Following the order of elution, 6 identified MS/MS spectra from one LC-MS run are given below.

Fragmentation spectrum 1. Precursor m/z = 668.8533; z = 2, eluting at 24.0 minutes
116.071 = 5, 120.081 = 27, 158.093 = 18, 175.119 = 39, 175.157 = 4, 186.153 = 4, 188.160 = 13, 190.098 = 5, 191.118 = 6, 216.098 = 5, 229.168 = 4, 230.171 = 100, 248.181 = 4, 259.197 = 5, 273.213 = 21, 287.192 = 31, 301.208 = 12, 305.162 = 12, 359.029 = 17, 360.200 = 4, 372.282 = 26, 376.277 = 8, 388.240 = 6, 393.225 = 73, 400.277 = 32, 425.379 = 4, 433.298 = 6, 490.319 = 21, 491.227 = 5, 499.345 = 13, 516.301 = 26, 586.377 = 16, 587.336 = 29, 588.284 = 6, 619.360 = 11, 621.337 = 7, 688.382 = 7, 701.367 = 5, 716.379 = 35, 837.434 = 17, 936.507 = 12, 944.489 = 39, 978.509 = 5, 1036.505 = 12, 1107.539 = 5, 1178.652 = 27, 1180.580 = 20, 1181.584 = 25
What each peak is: 175.12 (y1+), 393.23 (y3+), 621.34 (y5+), 1036.51 (y9+), 301.21 (b1+), 388.24 (b2+), 516.30 (b3+), 587.34 (b4+), 716.38 (b5+), 944.49 (b7+), 158.09 (y1-NH3+), 305.16 (y2-NH3+), 491.23 (y4-NH3+), 273.21 (a1+), 688.38 (a5+), 216.10 (internal SQ), 120.08 (Imm-F), 230.17 (intact tag)
First choice: [+229.1629]-ASQAEIDAFR 99%
Precursor mass error: -4.9 ppm
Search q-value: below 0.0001
Source protein: Phosphoglycerate kinase (pgk1, Q7ZV29)
Neutral mass: 1335.692 Da
Residues whose order the peaks leave open: I6-D7, A8-F9
Likely co-fragmented peptide: [+229.1629]-GIVSMEGGK[+229.1629], charge 2, m/z 668.38; its peaks: 376.28 (y1+), 400.28 (b2+), 433.30 (y2+), 490.32 (y3+), 499.35 (b3+), 586.38 (b4+), 619.36 (y4+), 837.43 (y6+), 936.51 (y7+)

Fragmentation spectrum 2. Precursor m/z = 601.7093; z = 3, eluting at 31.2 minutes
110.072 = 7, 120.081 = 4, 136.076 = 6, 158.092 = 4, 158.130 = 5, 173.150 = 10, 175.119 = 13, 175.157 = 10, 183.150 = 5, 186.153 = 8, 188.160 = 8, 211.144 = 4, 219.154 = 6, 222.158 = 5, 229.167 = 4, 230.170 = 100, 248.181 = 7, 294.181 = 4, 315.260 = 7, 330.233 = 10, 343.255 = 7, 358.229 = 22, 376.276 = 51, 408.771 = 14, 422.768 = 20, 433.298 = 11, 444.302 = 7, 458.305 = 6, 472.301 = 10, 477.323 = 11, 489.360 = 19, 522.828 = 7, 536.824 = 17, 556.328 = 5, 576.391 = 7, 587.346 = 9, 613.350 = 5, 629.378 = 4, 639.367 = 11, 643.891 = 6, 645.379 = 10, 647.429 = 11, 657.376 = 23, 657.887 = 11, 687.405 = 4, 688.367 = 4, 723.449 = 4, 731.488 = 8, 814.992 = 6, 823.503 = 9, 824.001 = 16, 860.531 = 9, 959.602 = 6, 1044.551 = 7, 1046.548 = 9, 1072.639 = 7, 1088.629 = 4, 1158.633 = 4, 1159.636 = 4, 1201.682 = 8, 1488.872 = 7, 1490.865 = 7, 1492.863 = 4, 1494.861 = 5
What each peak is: 376.28 (y1+), 489.36 (y2+), 731.49 (y4+), 860.53 (y5+), 959.60 (y6+), 723.45 (y8++), 358.23 (b1+), 422.77 (b3++), 472.30 (b4++), 1072.64 (b5+), 536.82 (b5++), 1201.68 (b6+), 657.89 (b7++), 330.23 (a1+), 230.17 (intact tag)
First choice: [+229.1629]-QK[+229.1629]EVEELIK[+229.1629] 99%
Precursor mass error: -3.4 ppm
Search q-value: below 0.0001
Source protein: Proteasome subunit alpha type (psma4, Q7ZV77)
Neutral mass: 1802.106 Da
Residues whose order the peaks leave open: K2-E3

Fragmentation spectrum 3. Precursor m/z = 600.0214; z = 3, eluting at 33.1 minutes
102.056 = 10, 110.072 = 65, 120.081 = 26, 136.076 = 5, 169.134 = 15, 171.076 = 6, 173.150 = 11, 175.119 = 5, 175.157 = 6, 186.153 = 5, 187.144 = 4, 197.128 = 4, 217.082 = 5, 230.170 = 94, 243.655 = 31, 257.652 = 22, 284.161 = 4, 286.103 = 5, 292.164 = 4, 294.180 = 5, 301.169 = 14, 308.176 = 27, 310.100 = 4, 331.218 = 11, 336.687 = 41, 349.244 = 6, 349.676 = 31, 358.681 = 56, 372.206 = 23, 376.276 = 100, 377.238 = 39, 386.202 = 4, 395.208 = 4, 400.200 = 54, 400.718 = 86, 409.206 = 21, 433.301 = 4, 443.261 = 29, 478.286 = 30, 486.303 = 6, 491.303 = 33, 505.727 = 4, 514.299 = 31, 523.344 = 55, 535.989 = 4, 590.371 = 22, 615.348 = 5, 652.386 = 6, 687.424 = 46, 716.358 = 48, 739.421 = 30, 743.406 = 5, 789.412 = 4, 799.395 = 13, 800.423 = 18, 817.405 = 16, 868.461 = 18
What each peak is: 376.28 (y1+), 491.30 (y2+), 590.37 (y3+), 687.42 (y4+), 331.22 (b1+), 478.29 (b2+), 615.35 (b3+), 308.18 (b3++), 336.69 (b4++), 743.41 (b5+), 372.21 (b5++), 800.42 (b6+), 400.72 (b6++), 652.39 (y11-NH3++), 169.13 (internal VP-CO), 197.13 (internal VP), 110.07 (Imm-H), 120.08 (Imm-F), 230.17 (intact tag)
First choice: [+229.1629]-TFHGAGIVVPVDK[+229.1629] 99%
Precursor mass error: -7.3 ppm
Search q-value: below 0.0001
Source protein: Histone PARylation factor 1 (hpf1, Q7SXS8)
Neutral mass: 1797.042 Da
Residues whose order the peaks leave open: I7-V9
Likely co-fragmented peptide: [+229.1629]-FHSDTIESEFK[+229.1629], charge 3, m/z 599.98; its peaks: 514.30 (b2+), 523.34 (y2+), 716.36 (b4+), 739.42 (y4+), 817.41 (b5+), 868.46 (y5+)

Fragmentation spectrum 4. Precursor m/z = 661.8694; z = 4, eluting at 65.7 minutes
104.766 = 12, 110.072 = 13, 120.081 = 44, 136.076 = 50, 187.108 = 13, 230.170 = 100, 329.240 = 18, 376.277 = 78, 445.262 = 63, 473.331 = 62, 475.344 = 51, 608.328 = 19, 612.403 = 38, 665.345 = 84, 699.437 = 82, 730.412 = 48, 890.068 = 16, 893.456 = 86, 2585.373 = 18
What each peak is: 376.28 (y1+), 475.34 (y2+), 612.40 (y3+), 699.44 (y4+), 445.26 (b2+), 608.33 (b3+), 665.35 (b4+), 893.46 (b6+), 187.11 (internal VS), 110.07 (Imm-H), 136.08 (Imm-Y), 230.17 (intact tag)
First choice: [+229.1629]-SQYGLDITDGNQVLLVSHVK[+229.1629] 90%
Precursor mass error: -5.8 ppm
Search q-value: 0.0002
Source protein: Piwi-like protein 1 (piwil1, Q8UVX0)
Neutral mass: 2643.448 Da
Residues whose order the peaks leave open: S1-Q2, L5-D6, I7-V16

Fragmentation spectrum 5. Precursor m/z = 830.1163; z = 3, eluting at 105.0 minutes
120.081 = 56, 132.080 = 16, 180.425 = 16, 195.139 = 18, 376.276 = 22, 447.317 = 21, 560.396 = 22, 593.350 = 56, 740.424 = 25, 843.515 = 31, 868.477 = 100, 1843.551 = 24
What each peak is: 376.28 (y1+), 447.32 (y2+), 560.40 (y3+), 843.52 (y6+), 593.35 (b3+), 740.42 (b4+), 868.48 (b5+), 120.08 (Imm-F)
First choice: [+229.1629]-SIYFQPPSFYVSPADLAK[+229.1629] 90%
Precursor mass error: -7.4 ppm
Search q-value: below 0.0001
Source protein: Apoptosis-inducing factor 1, mitochondrial (aifm1, A0A8M2BCB6)
Neutral mass: 2487.327 Da
Residues whose order the peaks leave open: S1-Y3, P6-S12, P13-D15

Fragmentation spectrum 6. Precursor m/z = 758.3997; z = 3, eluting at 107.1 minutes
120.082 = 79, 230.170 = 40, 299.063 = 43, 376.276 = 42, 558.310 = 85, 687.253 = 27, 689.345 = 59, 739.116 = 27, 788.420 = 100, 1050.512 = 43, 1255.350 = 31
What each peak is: 376.28 (y1+), 558.31 (b3+), 689.35 (b4+), 788.42 (b5+), 1050.51 (b7+), 120.08 (Imm-F), 230.17 (intact tag)
First choice: [+229.1629]-EAQMVFDFSALDNSLK[+229.1629] 90%
Precursor mass error: -1.9 ppm
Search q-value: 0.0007
Source protein: Structural maintenance of chromosomes protein (smc1b, A0AB32THU2)
Neutral mass: 2272.177 Da
Residues whose order the peaks leave open: E1-Q3, F6-D7, F8-L15

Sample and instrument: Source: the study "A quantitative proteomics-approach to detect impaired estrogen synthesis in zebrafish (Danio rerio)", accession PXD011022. Sample: Danio rerio. Zebrafish were exposed for 21 days to the aromatase inhibitor fadrozole at 0, 0.1, 1 and 10 µg/L in a fish short-term reproduction assay to link aromatase inhibition with reproductive effects. Liver and gonad proteomes of each sex were quantified by TMT-6plex, with the dose groups and replicates pooled into one multiplexed run per tissue. The sample: material: testis; time: 21 days exposure. Proteolysis: trypsin. The data come from Q Exactive.